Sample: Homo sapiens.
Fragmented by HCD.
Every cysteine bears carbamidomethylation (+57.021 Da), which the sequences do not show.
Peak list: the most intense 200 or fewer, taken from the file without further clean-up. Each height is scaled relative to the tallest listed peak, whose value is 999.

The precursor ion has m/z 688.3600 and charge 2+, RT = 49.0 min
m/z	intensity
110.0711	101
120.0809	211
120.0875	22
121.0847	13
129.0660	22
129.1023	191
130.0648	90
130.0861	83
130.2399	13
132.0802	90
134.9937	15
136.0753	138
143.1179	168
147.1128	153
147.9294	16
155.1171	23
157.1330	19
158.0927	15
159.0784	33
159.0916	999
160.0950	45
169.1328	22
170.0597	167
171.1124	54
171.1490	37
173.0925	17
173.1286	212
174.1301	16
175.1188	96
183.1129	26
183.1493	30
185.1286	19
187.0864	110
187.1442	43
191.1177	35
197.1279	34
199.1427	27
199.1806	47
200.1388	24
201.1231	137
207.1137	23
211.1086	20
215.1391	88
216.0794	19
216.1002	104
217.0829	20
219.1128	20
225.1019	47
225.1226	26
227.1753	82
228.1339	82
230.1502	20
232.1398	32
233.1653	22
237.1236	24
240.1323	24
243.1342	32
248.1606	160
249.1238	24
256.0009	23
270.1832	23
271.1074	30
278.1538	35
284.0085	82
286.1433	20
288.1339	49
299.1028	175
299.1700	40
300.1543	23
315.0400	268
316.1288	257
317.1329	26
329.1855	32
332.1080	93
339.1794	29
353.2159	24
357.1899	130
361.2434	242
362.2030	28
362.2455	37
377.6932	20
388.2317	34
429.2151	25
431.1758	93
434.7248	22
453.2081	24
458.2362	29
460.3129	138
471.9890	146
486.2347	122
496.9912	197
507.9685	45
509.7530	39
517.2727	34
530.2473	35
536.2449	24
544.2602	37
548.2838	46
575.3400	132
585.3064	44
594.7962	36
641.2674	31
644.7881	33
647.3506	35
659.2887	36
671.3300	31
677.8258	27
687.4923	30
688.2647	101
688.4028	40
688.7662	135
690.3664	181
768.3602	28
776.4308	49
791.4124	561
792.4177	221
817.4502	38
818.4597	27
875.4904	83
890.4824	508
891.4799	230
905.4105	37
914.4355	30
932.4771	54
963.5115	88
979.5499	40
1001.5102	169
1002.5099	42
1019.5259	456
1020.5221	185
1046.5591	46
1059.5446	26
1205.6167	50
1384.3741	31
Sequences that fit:
#1 GLWEVTDDVLTK 99%
Elemental formula: C62H98N14O21
Theoretical neutral mass: 1374.7031 Da
Precursor error: +1.7 ppm
Protein: DDB1- and CUL4-associated factor 12 (DCAF12, Q5T6F0)
Measured neutral mass: 1374.705 Da
Order not shown by the fragments: G1-L2
Annotated peaks:
147.1128	y_1 +K
248.1606	y_2 +T
361.2434	y_3 +L
460.3129	y_4 +V
575.3400	y_5 +D
690.3664	y_6 +D
791.4124	y_7 +T
890.4824	y_8 +V
1019.5259	y_9 +E
171.1124	b_2 +GL
357.1899	b_3 +W
486.2347	b_4 +E
585.3064	b_5 +V
129.1023	y_1-H2O
130.0861	y_1-NH3
230.1502	y_2-H2O
1001.5102	y_9-H2O
594.7962	y_10-NH3(2+)
339.1794	b_3-H2O
143.1179	a_2
458.2362	a_4
173.1286	internal VT-CO
183.1129	internal VT-H2O
187.1442	internal LT-CO
197.1279	internal LT-H2O
201.1231	internal VT
215.1391	internal LT
217.0829	internal TD
288.1339	internal WE-CO
316.1288	internal WE
332.1080	internal TDD
429.2151	internal LWE
431.1758	internal VTDD
159.0916	immonium W
160.0950	immonium W 13C
174.1301	internal VT-CO 13C
317.1329	internal WE 13C
362.2455	y_3 13C
792.4177	y_7 13C
891.4799	y_8 13C
1002.5099	y_9-H2O 13C
1020.5221	y_9 13C